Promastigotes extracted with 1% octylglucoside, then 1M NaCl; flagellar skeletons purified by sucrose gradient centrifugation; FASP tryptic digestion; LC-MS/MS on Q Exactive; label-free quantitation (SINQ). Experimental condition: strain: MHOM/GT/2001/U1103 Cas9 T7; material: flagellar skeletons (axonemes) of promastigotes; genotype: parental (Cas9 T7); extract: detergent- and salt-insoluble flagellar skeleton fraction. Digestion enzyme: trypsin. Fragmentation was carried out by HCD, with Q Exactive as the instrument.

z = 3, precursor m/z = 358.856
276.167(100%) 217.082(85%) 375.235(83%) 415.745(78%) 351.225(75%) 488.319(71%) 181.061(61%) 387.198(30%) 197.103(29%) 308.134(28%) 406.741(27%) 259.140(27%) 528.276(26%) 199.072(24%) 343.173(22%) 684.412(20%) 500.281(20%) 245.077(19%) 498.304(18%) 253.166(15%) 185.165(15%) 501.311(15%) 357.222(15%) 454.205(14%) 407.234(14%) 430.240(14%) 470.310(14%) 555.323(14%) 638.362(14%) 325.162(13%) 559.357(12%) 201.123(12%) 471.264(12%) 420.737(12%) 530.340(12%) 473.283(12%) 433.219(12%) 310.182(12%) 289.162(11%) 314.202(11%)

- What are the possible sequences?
  DEEGRLVTR, 99%

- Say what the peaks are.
  internal VT: 201.123
a2: 217.082
b2: 245.077
y2-NH3: 259.140
y2: 276.167
y5-NH3^2: 314.202
internal EGR-H2O: 325.162
internal EGR: 343.173
y6^2: 351.225
y3-H2O: 357.222
y3: 375.235
y7-H2O^2: 406.741
y7-NH3^2: 407.234
y7^2: 415.745
y4-H2O: 470.310
y8-H2O^2: 471.264
y4: 488.319
y6-NH3: 684.412